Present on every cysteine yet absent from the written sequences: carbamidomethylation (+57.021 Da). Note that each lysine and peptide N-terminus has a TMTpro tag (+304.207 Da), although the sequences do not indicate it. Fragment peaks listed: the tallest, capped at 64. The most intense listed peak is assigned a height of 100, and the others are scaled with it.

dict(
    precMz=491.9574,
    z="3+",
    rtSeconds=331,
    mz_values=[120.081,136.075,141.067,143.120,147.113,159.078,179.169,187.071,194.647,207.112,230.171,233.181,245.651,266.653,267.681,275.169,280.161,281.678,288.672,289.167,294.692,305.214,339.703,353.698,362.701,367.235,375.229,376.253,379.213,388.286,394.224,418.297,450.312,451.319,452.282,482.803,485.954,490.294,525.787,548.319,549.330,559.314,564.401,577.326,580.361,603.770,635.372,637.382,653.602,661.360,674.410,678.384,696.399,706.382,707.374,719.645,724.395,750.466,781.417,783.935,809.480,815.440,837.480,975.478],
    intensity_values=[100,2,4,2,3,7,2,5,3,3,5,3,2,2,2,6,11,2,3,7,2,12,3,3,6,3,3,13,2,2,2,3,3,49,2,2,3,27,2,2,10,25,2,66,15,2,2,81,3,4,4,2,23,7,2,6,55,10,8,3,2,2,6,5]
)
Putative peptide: ANSFLGEK, probability 0.99
Modified residues: only the fixed ones; Molecular formula: C54[13C]14H110N12[15N]4O19; Mass error: +1.3 ppm; Bond coverage: 7 of 7; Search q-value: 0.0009; Taxon: Homo sapiens; Order not fixed by the main ion series: none
Fragment matches:
ion	m/z
y1	451.32
y2	580.36
y3	637.38
y4	750.47
b1	376.25
b2	490.29
b3	577.33
b4	724.40
b5	837.48
y2-H2O^2+	281.68
b3-H2O	559.31
b4-H2O	706.38
b4-NH3	707.37
a3	549.33
a4	696.40
a5	809.48
p-H2O^3+	485.95
internal-GE-CO	159.08
internal-GE	187.07
imm. F	120.08
intact tag	305.21

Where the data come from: Species: Homo sapiens. The digesting enzyme was trypsin. The mass spectrometer used was Orbitrap Astral, with HCD as the fragmentation method.